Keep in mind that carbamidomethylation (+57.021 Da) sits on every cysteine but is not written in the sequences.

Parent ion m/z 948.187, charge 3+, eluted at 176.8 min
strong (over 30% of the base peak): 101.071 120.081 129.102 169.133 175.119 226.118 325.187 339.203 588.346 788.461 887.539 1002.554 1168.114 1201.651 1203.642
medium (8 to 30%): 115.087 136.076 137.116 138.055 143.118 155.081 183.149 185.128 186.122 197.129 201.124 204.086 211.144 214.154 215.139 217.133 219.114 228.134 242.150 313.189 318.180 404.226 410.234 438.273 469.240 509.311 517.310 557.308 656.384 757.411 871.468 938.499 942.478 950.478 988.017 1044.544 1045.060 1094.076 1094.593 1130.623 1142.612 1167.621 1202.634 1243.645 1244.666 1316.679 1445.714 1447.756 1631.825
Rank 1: VPQIAFVITGGKSVEDAQDVSLALTQR
Confidence: 0.99
Runners-up: none close
Modifications: none | Elemental formula: C125H208N34O41 | Cleavages seen: 19 of 26
Identified fragments: 101.071 (Q immonium); 120.081 (F immonium); 169.133 (a2); 175.119 (y1); 185.128 (int. IA); 186.122 (int. GK); 197.129 (b2); 201.124 (int. SL); 214.154 (int. QI-CO); 215.139 (int. IT); 219.114 (int. AF); 226.118 (int. PQ); 242.150 (int. QI); 313.189 (int. QIA); 318.180 (int. AFV); 325.187 (b3); 339.203 (int. PQI); 404.226 (y3); 438.273 (b4); 509.311 (b5); 517.310 (y4); 557.308 (y10-NH3++); 588.346 (y5); 656.384 (b6); 788.461 (y7); 871.468 (y16-H2O++); 887.539 (y8); 988.017 (y19++); 1002.554 (y9); 1044.544 (y20++); 1094.076 (y21++); 1130.623 (y10); 1167.621 (y22++); 1168.114 (y22++ isotope); 1201.651 (y11); 1316.679 (y12); 1445.714 (y13); 1631.825 (y15)

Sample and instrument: The sample is from Homo sapiens. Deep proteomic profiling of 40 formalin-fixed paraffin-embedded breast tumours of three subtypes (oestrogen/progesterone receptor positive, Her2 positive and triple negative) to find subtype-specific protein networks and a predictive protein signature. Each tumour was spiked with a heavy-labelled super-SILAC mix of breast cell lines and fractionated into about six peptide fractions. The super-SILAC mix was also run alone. Conditions of this sample: material: breast tumour tissue (FFPE) spiked with super-SILAC mix. Digestion of the proteins employed trypsin. Fragmentation type: HCD.